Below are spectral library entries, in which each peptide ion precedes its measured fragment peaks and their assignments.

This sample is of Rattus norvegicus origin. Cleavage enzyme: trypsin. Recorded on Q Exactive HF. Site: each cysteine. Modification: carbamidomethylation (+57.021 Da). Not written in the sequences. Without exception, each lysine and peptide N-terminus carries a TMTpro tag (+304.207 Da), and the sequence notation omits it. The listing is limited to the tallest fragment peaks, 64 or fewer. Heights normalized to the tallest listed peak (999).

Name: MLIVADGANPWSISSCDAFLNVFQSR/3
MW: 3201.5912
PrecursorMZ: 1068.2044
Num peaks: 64
120.081 34 immonium F
125.071 48
159.092 59 immonium W
175.119 73 y1
224.103 38
236.103 28
244.093 59 internal ADG
256.144 170 internal PW-28
262.151 104 y2
284.139 147 internal PW
286.139 38 internal VAD
353.161 242 internal PWS-18
358.135 28 internal DGAN
371.172 127 internal PWS
390.210 105 y3
429.173 29
436.255 124 b1
451.320 51
466.245 46
520.251 24 y4-17
537.278 290 y4
549.339 261 b2
572.220 36
634.428 36 a3
636.346 118 y5
662.423 662 b3
733.362 32 y6-17
750.389 320 y6
761.491 757 b4
781.319 23
832.528 384 b5
863.473 295 y7
933.375 24
947.555 383 b6
1004.577 334 b7
1010.542 266 y8
1047.620 65 a8
1057.603 36 b8-18
1075.614 512 b8
1081.579 342 y9
1092.642 31
1144.637 71
1161.662 126 a9
1171.642 88 b9-18
1189.656 999 b9
1196.606 178 y10
1286.710 156 b10
1356.637 260 y11
1412.755 30
1427.769 88
1443.668 363 y12
1455.766 52 b11-17
1472.788 55 b11
1494.678 36
1512.682 74 y13-18
1524.786 80
1530.700 755 y13
1541.805 78 b12-18
1643.784 190 y14
1654.892 51 b13-18
1713.800 30 y15-17
1730.816 266 y15
1916.897 37 y16
2013.950 64 y17
Match probability: 99%

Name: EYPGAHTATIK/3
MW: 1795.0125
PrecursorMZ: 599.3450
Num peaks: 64
110.071 999 immonium H
136.076 68 immonium Y
200.139 26
230.170 81
232.177 27
233.180 58
239.114 35 internal HT
291.183 28
305.214 80 cleaved tag
323.225 128
388.289 39
434.257 164 b1
451.320 422 y1
550.388 29
564.404 168 y2
569.323 36 a2
597.320 260 b2
665.452 263 y3
718.478 23 y4-18
736.489 279 y4
751.395 295 b4
794.437 218 a5
819.515 41
820.007 23
822.432 761 b5
837.536 228 y5
931.495 135 a6
956.584 70 y6-18
959.490 218 b6
974.595 50 y6
998.453 42
1014.533 66
1016.509 62
1032.543 58 a7
1040.589 77
1042.528 170 b7-18
1060.538 161 b7
1085.571 52
1113.564 87 b8-18
1131.574 50 b8
1181.696 66 y9-18
1196.600 36
1199.709 129 y9
1214.613 142 b9-18
1227.760 38
1232.624 42 b9
1344.765 23 y10-18
1420.909 36
1448.903 72
1464.754 39
1475.734 30
1564.776 31
1567.977 44
1617.875 78
1620.883 104
1635.885 81
1635.995 31
1638.891 78
1724.911 30
1759.998 25
1778.010 140
1796.127 57
1797.023 26
2235.192 30
Match probability: 99%

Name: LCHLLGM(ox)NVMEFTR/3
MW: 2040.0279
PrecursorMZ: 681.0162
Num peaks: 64
110.071 714 immonium H
120.081 52 immonium F
136.076 26
175.119 80 y1
199.181 21
230.170 20
259.140 26 y2-17
298.096 18 internal CH
305.215 37 cleaved tag
323.225 35
343.699 26
348.257 21
357.696 41
390.304 26 a1
406.209 19 y3-17
418.298 157 b1
423.235 70 y3
435.325 19
440.283 37
451.320 40
487.320 51
550.335 59 a2
552.278 60 y4
577.327 42
578.329 656 b2
624.379 98
683.318 180 y5
687.393 564 a3
705.356 20
714.387 20
715.388 999 b3
737.415 22
782.386 89 y6
792.371 19
800.477 130 a4
828.472 252 b4
879.403 23 y7-17
896.429 169 y7
941.557 66 b5
965.451 37
979.466 103 y8-64
998.578 72 b6
1009.465 27
1019.462 36
1036.488 689 y9-64
1043.466 21 y8
1078.536 29
1081.615 24 b7-64
1100.486 140 y9
1132.548 26
1145.613 35 b7
1149.572 535 y10-64
1195.658 26 b8-64
1213.571 102 y10
1259.654 53 b8
1262.657 127 y11-64
1294.726 23 b9-64
1326.655 21 y11
1330.725 20 a9
1358.722 32 b9
1399.717 38 y12-64
1816.895 20
1819.904 36
1977.034 18
Match probability: 99%